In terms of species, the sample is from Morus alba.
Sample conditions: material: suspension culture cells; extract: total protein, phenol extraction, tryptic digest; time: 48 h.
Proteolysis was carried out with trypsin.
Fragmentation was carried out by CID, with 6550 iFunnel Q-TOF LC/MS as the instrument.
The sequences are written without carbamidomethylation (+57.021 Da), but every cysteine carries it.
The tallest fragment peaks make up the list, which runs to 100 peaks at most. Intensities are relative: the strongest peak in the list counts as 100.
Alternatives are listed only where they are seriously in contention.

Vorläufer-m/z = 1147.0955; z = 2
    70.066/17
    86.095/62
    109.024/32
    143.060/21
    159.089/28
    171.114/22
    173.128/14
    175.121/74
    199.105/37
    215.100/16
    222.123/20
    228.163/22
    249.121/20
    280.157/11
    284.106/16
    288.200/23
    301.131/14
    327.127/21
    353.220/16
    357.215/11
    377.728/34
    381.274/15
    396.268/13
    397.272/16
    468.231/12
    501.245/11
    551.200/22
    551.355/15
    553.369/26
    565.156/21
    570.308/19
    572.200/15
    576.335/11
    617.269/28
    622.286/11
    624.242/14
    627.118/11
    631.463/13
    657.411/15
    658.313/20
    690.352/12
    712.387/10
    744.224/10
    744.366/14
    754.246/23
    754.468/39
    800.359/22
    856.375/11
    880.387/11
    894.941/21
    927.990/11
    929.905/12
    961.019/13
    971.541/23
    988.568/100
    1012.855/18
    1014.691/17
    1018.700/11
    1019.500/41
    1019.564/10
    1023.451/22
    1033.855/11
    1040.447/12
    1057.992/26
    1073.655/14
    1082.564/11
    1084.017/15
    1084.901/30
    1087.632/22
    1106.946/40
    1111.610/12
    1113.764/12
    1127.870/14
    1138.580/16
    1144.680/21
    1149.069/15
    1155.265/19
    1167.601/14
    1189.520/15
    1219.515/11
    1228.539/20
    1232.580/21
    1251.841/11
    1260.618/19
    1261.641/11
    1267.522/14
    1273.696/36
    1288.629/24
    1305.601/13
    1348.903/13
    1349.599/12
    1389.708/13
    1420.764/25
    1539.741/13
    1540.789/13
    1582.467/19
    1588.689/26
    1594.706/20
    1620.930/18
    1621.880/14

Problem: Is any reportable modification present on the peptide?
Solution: No modifications to list.

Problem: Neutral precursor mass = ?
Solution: The value is 2292.176 Da, the product of (m/z − 1.00728) and 2.

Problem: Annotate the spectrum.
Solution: 175.12 y1 | 288.20 y2 | 657.41 y7 | 754.47 y8 | 988.57 y10 | 1087.63 y11 | 1273.70 y12 | 1420.76 y13 | 1620.93 y15 | 961.02 y17²⁺ | 171.11 b2 | 1305.60 b11 | 1539.74 b13 | 971.54 y10-NH3 | 856.38 b8-NH3 | 1189.52 b10-NH3 | 1138.58 prec-NH3²⁺ | 501.25 int WNSL | 70.07 Imm-P | 86.10 Imm-L/I | 159.09 Imm-W

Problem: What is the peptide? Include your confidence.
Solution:
1. GISDWNSLFWVPHPGGAAILR (confidence 0.99)

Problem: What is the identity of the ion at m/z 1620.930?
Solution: m/z 1620.930 corresponds to y15, i.e. the last 15 residues (SLFWVPHPGGAAILR), charge 1+.

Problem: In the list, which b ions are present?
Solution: b2, b11 and b13.

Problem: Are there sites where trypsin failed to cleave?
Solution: Zero missed sites.

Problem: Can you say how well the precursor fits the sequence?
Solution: The error is -1.7 ppm, given a calculated m/z of 1147.0975.